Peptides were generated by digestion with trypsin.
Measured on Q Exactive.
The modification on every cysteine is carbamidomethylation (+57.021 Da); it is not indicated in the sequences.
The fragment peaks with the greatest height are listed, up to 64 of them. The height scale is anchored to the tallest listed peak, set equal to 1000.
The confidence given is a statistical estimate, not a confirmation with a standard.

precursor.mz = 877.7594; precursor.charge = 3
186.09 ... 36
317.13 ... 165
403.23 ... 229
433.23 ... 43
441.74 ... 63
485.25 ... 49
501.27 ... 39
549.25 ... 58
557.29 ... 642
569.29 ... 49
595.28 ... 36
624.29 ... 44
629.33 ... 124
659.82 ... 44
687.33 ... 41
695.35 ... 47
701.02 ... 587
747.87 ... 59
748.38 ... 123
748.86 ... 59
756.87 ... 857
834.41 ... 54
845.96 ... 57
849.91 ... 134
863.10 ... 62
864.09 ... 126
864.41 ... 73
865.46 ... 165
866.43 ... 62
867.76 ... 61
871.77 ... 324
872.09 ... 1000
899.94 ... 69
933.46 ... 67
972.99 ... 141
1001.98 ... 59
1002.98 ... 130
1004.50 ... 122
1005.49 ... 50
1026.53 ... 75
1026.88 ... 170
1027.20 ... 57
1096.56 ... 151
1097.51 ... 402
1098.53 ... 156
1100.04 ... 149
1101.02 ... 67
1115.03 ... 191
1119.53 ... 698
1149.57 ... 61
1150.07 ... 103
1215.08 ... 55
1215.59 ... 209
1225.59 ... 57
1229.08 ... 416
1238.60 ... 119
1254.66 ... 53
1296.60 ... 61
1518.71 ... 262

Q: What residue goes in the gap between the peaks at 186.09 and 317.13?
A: Measured gap 131.04 versus residue mass 131.04: a match to methionine (M).

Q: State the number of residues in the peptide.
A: Residues: 24.

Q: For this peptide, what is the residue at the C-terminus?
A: Arginine [R].

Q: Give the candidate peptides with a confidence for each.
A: NAMVDRFVADQAAEGSSPRPEVER (near certain)

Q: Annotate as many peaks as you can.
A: b(2) 186.09, b(3) 317.13, y(3) 403.23, y(7)-NH3++ 433.23, y(7)++ 441.74, y(8)++ 485.25, y(10)++ 557.29, b(11)++ 624.29, y(5) 629.33, b(12)++ 659.82, b(6) 687.33, y(14)-H2O++ 747.87, y(14)++ 756.87, y(16)++ 849.91, y(7)-NH3 865.46, prec-H2O+++ 871.77, prec-NH3+++ 872.09, b(8) 933.46, y(18)++ 972.99, b(19)++ 1001.98, b(9) 1004.50, y(10)-NH3 1096.56, y(20)-NH3++ 1100.04, b(21)++ 1115.03, b(10) 1119.53, y(21)-NH3++ 1149.57, y(21)-NH3++ 13C 1150.07, y(22)-NH3++ 1215.08, y(11)-NH3 1225.59, b(23)++ 1229.08, y(12)-NH3 1296.60, b(14) 1518.71

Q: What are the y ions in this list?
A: y3, y5, y7, y8, y10, y14, y16 and y18.

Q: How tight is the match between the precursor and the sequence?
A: Compared with the calculated m/z (877.7575), the error amounts to +2.1 ppm.